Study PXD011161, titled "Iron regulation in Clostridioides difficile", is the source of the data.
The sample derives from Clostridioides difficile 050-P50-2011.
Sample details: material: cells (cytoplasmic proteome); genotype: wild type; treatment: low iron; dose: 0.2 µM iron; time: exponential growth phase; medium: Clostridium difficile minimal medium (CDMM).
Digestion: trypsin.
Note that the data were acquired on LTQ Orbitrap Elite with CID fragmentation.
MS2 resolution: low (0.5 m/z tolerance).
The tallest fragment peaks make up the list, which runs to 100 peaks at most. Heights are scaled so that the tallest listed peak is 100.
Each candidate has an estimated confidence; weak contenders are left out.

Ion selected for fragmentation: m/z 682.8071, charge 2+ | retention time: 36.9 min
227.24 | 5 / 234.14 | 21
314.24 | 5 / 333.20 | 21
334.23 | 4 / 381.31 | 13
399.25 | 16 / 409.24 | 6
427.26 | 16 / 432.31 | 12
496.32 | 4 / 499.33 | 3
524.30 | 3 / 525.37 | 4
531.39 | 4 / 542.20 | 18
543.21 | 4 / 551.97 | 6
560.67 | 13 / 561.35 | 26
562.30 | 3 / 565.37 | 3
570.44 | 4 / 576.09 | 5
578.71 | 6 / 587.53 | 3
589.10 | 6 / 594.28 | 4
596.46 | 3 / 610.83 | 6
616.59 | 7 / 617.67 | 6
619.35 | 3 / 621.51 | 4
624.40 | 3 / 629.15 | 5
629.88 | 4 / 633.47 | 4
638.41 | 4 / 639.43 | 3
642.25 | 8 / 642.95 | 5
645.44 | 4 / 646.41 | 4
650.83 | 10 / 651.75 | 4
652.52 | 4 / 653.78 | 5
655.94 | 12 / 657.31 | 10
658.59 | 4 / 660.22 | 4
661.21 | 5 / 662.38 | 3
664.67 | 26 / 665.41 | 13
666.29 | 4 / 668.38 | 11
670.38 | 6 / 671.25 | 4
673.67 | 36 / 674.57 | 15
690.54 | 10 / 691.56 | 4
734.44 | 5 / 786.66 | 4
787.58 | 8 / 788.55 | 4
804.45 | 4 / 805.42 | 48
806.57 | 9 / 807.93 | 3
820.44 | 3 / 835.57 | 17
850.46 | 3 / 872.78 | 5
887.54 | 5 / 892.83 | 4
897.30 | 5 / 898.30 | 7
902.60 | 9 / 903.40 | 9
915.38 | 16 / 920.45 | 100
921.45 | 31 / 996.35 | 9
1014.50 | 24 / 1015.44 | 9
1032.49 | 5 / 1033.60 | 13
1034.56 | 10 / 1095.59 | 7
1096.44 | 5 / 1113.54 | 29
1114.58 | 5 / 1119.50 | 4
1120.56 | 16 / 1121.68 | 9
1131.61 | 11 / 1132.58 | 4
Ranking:
#1 EDSLDDEEVVSK | 0.99
PTMs: none; Formula: C55H89N13O27; Theoretical neutral mass: 1363.5991 Da; Error: +0.4 ppm; Matched intensity: 54%; Observed mass: 1363.600 Da
Fragment ions:
920.45 → y8
805.42 → y7
673.67 → precursor-H2O^2+
921.45 → y8 iso1
1113.54 → b10-H2O
561.35 → y5
1014.50 → b9-H2O
234.14 → y2
333.20 → y3
542.20 → b5-H2O
1120.56 → y10
427.26 → b4-H2O
915.38 → b8-H2O
1033.60 → y9
432.31 → y4
1131.61 → b10
657.31 → b6-H2O
1034.56 → y9 iso1
806.57 → y7 iso1
1015.44 → b9-H2O iso1
903.40 → y8-NH3
1121.68 → y10 iso1
1114.58 → b10-H2O iso1
1032.49 → b9
543.21 → b5-H2O iso1
1132.58 → b10 iso1
804.45 → b7
562.30 → y5 iso1